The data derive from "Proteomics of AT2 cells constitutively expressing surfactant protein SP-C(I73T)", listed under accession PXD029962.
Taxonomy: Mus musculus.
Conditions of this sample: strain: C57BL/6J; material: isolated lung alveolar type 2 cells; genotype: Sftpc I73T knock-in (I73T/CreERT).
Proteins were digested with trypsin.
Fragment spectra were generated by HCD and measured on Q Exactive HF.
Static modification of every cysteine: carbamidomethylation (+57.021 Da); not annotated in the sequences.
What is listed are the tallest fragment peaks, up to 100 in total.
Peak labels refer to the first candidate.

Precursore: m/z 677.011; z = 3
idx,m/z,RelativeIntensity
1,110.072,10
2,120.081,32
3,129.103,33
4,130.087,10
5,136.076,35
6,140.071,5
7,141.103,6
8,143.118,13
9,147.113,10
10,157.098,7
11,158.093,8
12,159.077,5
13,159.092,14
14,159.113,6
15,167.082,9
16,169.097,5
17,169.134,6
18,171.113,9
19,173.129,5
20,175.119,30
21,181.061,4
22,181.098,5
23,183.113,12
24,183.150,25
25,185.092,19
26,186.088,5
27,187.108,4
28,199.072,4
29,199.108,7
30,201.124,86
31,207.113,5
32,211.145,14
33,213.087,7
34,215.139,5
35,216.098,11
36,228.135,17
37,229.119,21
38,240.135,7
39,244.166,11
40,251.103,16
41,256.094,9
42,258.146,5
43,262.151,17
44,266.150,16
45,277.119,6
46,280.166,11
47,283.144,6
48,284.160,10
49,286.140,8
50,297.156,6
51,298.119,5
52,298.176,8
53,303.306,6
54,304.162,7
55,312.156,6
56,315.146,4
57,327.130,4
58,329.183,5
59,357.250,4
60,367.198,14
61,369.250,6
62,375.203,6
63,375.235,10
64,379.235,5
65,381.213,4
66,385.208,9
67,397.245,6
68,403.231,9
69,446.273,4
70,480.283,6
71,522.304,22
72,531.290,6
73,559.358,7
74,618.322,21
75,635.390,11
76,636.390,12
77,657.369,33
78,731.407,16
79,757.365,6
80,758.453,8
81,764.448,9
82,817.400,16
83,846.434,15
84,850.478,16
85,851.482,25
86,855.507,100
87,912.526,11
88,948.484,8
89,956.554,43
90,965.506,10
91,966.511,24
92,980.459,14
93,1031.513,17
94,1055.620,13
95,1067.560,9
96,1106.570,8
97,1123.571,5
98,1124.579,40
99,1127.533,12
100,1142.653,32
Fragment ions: y(1)-NH3 158.093 | W immonium 159.092 | y(1) 175.119 | y(4)(2+) 266.150 | b(2)-NH3 298.119 | y(2) 304.162 | b(2) 315.146 | y(3) 403.231 | y(4) 531.290 | y(5) 618.322 | y(6) 731.407 | b(7) 757.365 | y(7) 846.434 | y(9) 1031.513
Proposed peptide: WQSQLGGLQGQDLSQVER, probable
Modified residues: none
Molecular formula: C86H137N27O30
Calculated mass: 2028.0025 Da
Bonds covered: 10 of 17
From protein: Laminin subunit alpha-5 (Lama5, Q61001)
Location: 2662-2679
Species: Mus musculus
Observed mass: 2028.011 Da
Order not fixed by the main ion series: W1-Q2, S3-G7, L8-Q9, G10-Q11
Probably co-isolated: DLGTDSQIFISR, charge 2, m/z 676.35; its peaks: b(2) 229.119 | y(2) 262.151 | b(3) 286.140 | y(3) 375.235 | y(4) 522.304 | y(5) 635.390 | y(7) 850.478 | y(8) 965.506 | y(10) 1123.571